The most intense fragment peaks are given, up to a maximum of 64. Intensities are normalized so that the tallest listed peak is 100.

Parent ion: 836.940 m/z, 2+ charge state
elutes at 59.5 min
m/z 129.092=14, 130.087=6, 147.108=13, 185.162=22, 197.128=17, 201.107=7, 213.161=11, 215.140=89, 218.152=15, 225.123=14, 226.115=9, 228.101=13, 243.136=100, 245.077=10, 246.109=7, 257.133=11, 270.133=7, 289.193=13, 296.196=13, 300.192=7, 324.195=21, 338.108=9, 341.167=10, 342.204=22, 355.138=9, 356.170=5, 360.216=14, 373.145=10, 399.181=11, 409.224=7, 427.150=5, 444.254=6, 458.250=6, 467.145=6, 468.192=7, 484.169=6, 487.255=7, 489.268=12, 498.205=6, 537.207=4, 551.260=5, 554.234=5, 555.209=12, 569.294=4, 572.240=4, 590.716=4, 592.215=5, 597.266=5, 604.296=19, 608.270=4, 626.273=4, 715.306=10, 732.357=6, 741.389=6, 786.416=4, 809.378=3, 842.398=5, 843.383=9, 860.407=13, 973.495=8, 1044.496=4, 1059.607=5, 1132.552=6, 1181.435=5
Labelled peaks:
- 218.152: y2
- 289.193: y3
- 489.268: y5
- 604.296: y6
- 732.357: y7
- 860.407: y8
- 973.495: y9
- 487.255: y9^2
- 243.136: b2
- 342.204: b3
- 130.087: y1-NH3
- 842.398: y8-H2O
- 843.383: y8-NH3
- 225.123: b2-H2O
- 324.195: b3-H2O
- 215.140: a2
- 213.161: int. LV
- 228.101: int. SSA-H2O
- 245.077: int. DE
- 246.109: int. SSA
- 300.192: int. VIS
Candidate peptides:
1) ELVISSALQQDEAAAK, probability 99%
Chemical formula: C71H121N19O27
Calculated monoisotopic mass: 1671.8679 Da
Explained intensity: 55%
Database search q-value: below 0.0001
Source protein: ATP-binding protein (Cgl0772, Q8NSA7)
Position in protein: 13-28
Protein's organism: Corynebacterium glutamicum
Neutral mass: 1671.865 Da

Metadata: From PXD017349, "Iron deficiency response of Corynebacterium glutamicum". The sample was taken from Corynebacterium glutamicum ATCC 13032. The sample: strain: ATCC 13032; genotype: wild type; material: cells; medium: glucose minimal medium; time: late exponential phase; treatment: regular iron; dose: 36 µM iron. Proteins were cut into peptides with trypsin. Spectra from TripleTOF 6600.